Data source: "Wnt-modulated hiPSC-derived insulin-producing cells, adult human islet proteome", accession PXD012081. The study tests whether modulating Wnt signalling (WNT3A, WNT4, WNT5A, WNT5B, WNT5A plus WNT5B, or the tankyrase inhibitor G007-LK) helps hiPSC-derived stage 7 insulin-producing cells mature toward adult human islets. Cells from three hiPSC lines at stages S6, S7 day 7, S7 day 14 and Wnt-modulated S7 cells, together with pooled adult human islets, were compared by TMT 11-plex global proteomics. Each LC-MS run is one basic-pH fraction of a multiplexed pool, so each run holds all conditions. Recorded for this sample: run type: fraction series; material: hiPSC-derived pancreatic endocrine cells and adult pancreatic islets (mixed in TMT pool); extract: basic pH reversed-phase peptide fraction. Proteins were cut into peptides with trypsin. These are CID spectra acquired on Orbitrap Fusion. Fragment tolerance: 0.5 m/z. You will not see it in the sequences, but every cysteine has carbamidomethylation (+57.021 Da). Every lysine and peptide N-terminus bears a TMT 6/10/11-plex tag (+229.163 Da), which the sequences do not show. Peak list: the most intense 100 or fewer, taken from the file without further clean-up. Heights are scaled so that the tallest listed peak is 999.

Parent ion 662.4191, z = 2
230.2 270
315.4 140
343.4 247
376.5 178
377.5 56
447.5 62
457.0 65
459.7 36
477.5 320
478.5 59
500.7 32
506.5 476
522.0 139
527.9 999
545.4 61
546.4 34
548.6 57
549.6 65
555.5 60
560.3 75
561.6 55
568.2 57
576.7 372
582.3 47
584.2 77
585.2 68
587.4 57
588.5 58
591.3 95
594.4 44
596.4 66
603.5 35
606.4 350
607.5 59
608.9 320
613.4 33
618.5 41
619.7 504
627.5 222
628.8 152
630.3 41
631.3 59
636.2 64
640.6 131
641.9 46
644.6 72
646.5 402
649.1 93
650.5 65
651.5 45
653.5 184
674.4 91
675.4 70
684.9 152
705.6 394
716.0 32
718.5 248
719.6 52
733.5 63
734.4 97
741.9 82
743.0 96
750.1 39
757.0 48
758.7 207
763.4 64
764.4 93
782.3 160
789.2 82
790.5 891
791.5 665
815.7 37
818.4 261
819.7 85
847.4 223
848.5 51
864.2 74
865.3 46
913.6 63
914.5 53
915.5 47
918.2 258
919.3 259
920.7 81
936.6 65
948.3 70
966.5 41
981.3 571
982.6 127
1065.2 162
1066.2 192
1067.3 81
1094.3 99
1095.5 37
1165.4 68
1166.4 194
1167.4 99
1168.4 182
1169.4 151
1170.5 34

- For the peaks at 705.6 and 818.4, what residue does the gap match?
  The spacing of 112.8 matches leucine or isoleucine (L/I), whose residue mass is 113.1.

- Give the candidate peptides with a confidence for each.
  IYLVETK [secure, 99%]

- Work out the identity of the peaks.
  a1 = 315.4, b1 = 343.4, y1 = 376.5, y1 M+1 = 377.5, y2 = 477.5, b2 = 506.5, y3-H2O = 588.5, a3 = 591.3, y3 = 606.4, y3 M+1 = 607.5, b3 = 619.7, p-H2O(2+) = 653.5, y4 = 705.6, b4 = 718.5, b4 M+1 = 719.6, y5 = 818.4, b5 = 847.4, b5 M+1 = 848.5, a6 = 920.7, y6 = 981.3